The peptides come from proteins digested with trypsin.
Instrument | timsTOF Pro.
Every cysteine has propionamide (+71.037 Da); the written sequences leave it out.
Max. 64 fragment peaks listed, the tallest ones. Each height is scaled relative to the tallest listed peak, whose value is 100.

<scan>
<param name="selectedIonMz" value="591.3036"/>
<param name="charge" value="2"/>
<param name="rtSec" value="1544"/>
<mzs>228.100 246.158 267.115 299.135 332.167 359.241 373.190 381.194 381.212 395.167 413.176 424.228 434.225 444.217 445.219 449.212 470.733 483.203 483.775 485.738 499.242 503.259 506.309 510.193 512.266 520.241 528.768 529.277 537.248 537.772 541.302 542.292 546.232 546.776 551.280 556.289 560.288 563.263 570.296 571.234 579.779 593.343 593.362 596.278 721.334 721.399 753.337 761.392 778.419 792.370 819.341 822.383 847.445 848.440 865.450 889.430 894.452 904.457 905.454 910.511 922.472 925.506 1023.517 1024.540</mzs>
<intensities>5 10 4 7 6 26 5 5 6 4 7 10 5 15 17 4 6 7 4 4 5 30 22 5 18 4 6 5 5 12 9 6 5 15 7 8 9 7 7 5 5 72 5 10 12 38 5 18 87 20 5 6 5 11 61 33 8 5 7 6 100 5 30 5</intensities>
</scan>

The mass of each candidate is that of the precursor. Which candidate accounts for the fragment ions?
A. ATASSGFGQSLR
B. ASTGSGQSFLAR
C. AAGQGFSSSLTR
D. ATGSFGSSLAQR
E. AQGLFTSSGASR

ASTGSGQSFLAR, listed as B. Per candidate, the matched b and y ions number 0 for A, 10 for B, 0 for C, 1 for D and 0 for E.

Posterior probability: 0.99
Annotation: 246.16 -> y2, 359.24 -> y3, 506.31 -> y4, 593.34 -> y5, 721.40 -> y6, 778.42 -> y7, 865.45 -> y8, 922.47 -> y9, 1023.52 -> y10, 512.27 -> y10^2, 761.39 -> y7-NH3, 381.19 -> y7-NH3^2, 847.45 -> y8-H2O, 848.44 -> y8-NH3, 424.23 -> y8-H2O^2, 904.46 -> y9-H2O, 905.45 -> y9-NH3, 503.26 -> y10-H2O^2, 546.78 -> y11-H2O^2, 299.14 -> b4-H2O